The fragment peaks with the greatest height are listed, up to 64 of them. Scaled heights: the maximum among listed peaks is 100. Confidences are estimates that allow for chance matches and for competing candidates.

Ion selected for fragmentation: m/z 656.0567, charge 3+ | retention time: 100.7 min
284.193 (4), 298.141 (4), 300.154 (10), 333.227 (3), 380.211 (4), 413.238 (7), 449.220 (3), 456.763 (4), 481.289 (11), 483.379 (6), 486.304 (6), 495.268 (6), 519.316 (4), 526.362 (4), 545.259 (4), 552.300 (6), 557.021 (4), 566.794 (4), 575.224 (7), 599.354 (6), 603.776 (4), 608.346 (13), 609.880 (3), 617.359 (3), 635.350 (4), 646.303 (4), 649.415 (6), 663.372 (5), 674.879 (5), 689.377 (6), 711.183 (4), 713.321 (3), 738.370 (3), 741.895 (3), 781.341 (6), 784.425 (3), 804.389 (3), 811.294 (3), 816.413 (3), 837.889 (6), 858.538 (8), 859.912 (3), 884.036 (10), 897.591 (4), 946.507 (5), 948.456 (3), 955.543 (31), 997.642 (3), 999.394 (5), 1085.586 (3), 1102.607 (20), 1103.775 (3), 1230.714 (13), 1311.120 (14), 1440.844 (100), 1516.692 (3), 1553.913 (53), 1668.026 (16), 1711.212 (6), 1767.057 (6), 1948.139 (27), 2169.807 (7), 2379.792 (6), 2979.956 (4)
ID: EAVILPIKFPHLFTGKR
Certainty: very likely
Other possibilities: none
Modifications: none; Molecular formula: C95H152N24O21; Explained intensity: 48%; Bonds covered: 7 of 16; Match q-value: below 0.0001; Measured neutral mass: 1965.148 Da; Order taken from the database: E1-V3, P6-I7, P10-L12, F13-R17
Matched peaks:
* 608.35 = y5
* 955.54 = y8
* 1102.61 = y9
* 1230.71 = y10
* 1440.84 = y12
* 1553.91 = y13
* 300.15 = b3
* 413.24 = b4
* 1085.59 = y9-17
* 284.19 = internal-AVI
* 486.30 = internal-PIKF
* 495.27 = internal-FPHL

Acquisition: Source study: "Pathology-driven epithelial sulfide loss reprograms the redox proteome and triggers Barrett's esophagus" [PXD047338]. The sample is from Homo sapiens. Sample conditions: material: esophageal biopsy. Proteolysis: trypsin. The instrument was timsTOF Pro 2.